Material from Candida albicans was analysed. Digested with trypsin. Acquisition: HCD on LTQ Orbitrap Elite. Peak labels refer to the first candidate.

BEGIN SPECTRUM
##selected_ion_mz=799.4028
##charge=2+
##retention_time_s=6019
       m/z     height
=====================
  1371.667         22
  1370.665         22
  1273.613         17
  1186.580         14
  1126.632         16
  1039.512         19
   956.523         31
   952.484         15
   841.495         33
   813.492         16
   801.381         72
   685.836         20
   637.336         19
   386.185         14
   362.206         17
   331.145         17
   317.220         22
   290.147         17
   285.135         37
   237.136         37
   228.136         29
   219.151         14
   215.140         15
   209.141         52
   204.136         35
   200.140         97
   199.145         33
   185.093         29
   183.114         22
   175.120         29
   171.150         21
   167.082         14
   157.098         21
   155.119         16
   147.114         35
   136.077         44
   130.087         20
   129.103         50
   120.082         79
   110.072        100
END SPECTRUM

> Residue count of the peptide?
The peptide has 14 residues.

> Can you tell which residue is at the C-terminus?
Lysine, K.

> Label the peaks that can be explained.
- imm(F), 120.082
- y1-H2O, 129.103
- y1-NH3, 130.087
- y1, 147.114
- a2, 200.140
- b2, 228.136
- y3, 362.206
- y5, 637.336
- y12 2+, 685.836
- y8, 952.484
- y9, 1039.512
- y10, 1186.580
- y11, 1273.613
- y12, 1370.665
- y12 iso1, 1371.667

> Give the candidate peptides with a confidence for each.
NLPSFSSEVFQTNK (99%)

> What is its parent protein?
Sulfite reductase [NADPH] subunit beta (ECM17, A0A1D8PHL8), residues 85 to 98.

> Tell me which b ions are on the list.
b2.